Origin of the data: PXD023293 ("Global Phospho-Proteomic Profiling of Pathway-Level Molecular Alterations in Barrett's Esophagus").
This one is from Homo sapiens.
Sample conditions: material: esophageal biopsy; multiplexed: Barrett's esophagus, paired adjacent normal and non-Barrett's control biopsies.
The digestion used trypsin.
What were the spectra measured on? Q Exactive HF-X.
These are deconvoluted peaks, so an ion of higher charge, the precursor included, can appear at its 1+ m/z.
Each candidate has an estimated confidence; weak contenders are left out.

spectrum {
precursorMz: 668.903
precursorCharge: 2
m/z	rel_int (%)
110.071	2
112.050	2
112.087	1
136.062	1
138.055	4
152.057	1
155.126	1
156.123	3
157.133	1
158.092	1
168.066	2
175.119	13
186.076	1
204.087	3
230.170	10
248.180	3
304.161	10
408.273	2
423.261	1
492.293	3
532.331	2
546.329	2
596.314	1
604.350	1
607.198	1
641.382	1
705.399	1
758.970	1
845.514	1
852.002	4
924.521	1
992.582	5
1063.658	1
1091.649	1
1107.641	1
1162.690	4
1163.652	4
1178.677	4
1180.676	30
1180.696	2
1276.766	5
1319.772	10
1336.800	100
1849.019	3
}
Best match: (tmt)-EK(tmt)EFVAR
P(correct): 90%
Elemental formula: C55[13C]8H103N13[15N]2O16 | Explained intensity: 56% | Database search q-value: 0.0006 | From protein: Syntaxin-7 (STX7, O15400) | Location: 115-121
Assigned peaks: 112.087 immonium R-NH3; 158.092 y1-NH3; 175.119 y1; 230.170 cleaved tag; 492.293 y4; 546.329 b5++; 845.514 b3; 992.582 b4; 1063.658 a5; 1091.649 b5; 1162.690 b6; 1336.800 parent